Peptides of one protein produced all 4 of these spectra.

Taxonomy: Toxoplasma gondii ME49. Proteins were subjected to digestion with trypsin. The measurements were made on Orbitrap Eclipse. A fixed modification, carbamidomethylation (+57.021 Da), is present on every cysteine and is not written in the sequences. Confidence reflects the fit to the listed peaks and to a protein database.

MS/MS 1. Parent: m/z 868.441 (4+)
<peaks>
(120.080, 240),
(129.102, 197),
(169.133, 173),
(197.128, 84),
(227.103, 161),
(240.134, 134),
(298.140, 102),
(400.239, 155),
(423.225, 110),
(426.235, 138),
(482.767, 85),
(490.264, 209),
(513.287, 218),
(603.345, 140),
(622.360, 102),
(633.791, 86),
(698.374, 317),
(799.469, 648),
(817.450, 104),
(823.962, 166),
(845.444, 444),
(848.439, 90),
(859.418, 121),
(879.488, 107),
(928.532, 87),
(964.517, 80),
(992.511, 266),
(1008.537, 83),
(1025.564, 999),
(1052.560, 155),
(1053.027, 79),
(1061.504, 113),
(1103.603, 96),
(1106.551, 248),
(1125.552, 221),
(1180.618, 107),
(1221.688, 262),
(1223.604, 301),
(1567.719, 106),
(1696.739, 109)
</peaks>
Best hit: RQLGGWFFNCTAEEKPAEKPVPEPVISQQK
Estimated probability: 99%
Labelled peaks:
1025.56  y(9)
799.47  y(7)
845.44  b(7)
698.37  b(6)
1223.60  b(21)(2+)
992.51  b(8)
1221.69  y(11)
1106.55  b(9)
120.08  imm F
1125.55  b(19)(2+)
513.29  y(9)(2+)
490.26  y(4)
129.10  y(1)-H2O
169.13  internal PV-CO
823.96  y(15)(2+)
227.10  internal PE
1052.56  y(19)(2+)
400.24  y(7)(2+)
603.35  y(5)
426.24  internal EKPA
1061.50  b(18)(2+)
423.23  b(7)(2+)
1696.74  b(14)
879.49  y(16)-NH3(2+)
1567.72  b(13)
817.45  a(7)
298.14  internal PAE
622.36  internal PAEKPV
633.79  b(10)(2+)
197.13  internal PV
1008.54  y(9)-NH3
964.52  a(8)

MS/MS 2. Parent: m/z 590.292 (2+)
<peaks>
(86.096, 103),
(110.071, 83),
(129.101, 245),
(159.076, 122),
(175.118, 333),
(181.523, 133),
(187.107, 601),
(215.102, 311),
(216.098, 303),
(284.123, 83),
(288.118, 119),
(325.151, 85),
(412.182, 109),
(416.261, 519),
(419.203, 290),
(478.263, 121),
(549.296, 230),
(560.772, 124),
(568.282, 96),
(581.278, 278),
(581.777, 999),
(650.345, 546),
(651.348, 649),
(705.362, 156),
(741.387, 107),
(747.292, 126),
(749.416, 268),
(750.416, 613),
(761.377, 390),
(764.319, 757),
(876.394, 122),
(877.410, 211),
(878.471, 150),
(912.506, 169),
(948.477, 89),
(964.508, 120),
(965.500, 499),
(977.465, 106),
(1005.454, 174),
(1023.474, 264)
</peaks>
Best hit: RFDTEDIQR
Estimated probability: 99%
Labelled peaks:
581.78  p-NH3(2+)
764.32  b(6)
416.26  y(3)
761.38  y(6)
175.12  y(1)
419.20  b(3)
581.28  p-H2O(2+)
1023.47  y(8)
877.41  b(7)
1005.45  b(8)
747.29  b(6)-NH3
876.39  y(7)
977.47  a(8)
86.10  imm L/I
325.15  b(5)(2+)

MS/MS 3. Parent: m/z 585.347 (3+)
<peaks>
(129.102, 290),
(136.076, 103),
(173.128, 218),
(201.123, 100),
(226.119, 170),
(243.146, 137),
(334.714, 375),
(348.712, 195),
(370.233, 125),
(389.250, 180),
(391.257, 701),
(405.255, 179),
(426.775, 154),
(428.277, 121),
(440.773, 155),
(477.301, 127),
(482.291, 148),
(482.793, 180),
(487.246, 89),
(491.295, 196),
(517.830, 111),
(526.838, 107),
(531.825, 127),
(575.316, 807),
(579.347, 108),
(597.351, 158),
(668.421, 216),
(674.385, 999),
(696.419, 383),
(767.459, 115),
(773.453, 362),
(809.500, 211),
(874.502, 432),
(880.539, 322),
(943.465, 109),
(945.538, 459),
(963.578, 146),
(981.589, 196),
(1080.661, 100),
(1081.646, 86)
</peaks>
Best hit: TKRPNVLATVVGENKK
Estimated probability: 99%
Labelled peaks:
674.39  y(6)
575.32  y(5)
945.54  y(9)
874.50  y(8)
696.42  b(6)
773.45  y(7)
880.54  b(8)
129.10  y(1)-H2O
173.13  internal TV-CO
668.42  a(6)
809.50  b(7)
981.59  b(9)
491.30  b(9)(2+)
348.71  b(6)(2+)
389.25  y(3)
482.79  b(9)-H2O(2+) 13C
405.26  b(7)(2+)
597.35  b(5)
440.77  b(8)(2+)
482.29  b(9)-H2O(2+)
963.58  b(9)-H2O
243.15  internal NK
531.83  b(10)-H2O(2+)
579.35  y(11)(2+)
201.12  internal TV
1080.66  b(10)

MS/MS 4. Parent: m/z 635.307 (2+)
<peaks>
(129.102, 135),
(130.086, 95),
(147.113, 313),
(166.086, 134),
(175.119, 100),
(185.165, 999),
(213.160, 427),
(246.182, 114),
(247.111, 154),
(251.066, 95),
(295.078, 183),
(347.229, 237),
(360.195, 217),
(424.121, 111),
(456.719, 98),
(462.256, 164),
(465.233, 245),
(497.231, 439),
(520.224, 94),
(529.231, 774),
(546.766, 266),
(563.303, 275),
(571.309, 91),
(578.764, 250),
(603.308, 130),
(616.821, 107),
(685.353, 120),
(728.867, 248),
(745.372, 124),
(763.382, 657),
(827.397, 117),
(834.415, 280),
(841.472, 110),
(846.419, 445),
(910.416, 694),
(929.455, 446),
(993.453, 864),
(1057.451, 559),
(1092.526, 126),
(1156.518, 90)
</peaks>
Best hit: IVM[+15.9949]M[+15.9949]EATDTVK
Estimated probability: 99%
Labelled peaks:
185.17  a(2)
993.45  y(9)-CH4SO
529.23  y(9)(2+)
910.42  y(8)
763.38  y(7)
1057.45  y(9)
846.42  y(8)-CH4SO
497.23  y(9)-CH4SO(2+)
213.16  b(2)
147.11  y(1)
563.30  y(5)
546.77  y(10)-CH4SO(2+)
578.76  y(10)(2+)
347.23  y(3)
360.20  b(3)
295.08  internal M[+15.9949]M[+15.9949]
462.26  y(4)
247.11  internal VM[+15.9949]
129.10  y(1)-H2O
603.31  p-CH4SO(2+)
1092.53  y(10)-CH4SO
745.37  y(7)-H2O
246.18  y(2)
424.12  internal M[+15.9949]M[+15.9949]E
130.09  y(1)-NH3
520.22  y(9)-H2O(2+)
1156.52  y(10)

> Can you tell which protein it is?
Serine aminopeptidase S33 domain-containing protein (TGME49_286580, S8F5C0).

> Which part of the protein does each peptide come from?
TKRPNVLATVVGENKK (428-443), RFDTEDIQR (721-729), IVMMEATDTVK (784-794), RQLGGWFFNCTAEEKPAEKPVPEPVISQQK (815-844).

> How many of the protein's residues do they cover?
7% coverage, from 66 of 955 residues.